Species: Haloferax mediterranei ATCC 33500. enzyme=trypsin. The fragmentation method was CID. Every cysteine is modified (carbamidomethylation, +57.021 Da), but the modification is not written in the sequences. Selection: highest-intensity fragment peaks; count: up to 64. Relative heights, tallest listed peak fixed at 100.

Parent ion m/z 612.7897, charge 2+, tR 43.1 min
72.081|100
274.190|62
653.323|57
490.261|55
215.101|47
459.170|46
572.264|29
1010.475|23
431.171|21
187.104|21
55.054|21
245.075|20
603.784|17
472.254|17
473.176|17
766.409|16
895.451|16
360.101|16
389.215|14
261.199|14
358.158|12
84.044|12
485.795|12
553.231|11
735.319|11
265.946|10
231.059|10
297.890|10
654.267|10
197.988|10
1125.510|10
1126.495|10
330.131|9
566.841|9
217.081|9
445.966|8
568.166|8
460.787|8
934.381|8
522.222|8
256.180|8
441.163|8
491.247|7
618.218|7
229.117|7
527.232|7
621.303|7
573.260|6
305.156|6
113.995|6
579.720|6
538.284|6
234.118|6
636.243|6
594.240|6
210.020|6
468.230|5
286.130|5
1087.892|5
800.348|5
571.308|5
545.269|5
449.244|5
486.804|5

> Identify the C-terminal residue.
Arginine (R).

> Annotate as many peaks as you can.
m/z 72.081: imm(V)
m/z 84.044: imm(E-H2O)
m/z 187.104: a2
m/z 215.101: b2
m/z 217.081: int TD
m/z 231.059: int DD
m/z 245.075: int DE
m/z 274.190: y2
m/z 330.131: b3
m/z 358.158: int DEL
m/z 360.101: int DDE
m/z 389.215: y3
m/z 441.163: b4-H2O
m/z 459.170: b4
m/z 472.254: y4-H2O
m/z 490.261: y4
m/z 572.264: b5
m/z 603.784: parent-H2O++
m/z 653.323: y5
m/z 735.319: b6
m/z 766.409: y6
m/z 895.451: y7
m/z 1010.475: y8
m/z 1125.510: y9

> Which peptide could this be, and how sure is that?
VDDELYTDVR - 99%

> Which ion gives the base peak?
m/z 72.081 is due to imm(V), that is, the immonium ion of valine.

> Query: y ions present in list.
y2, y3, y4, y5, y6, y7, y8 and y9.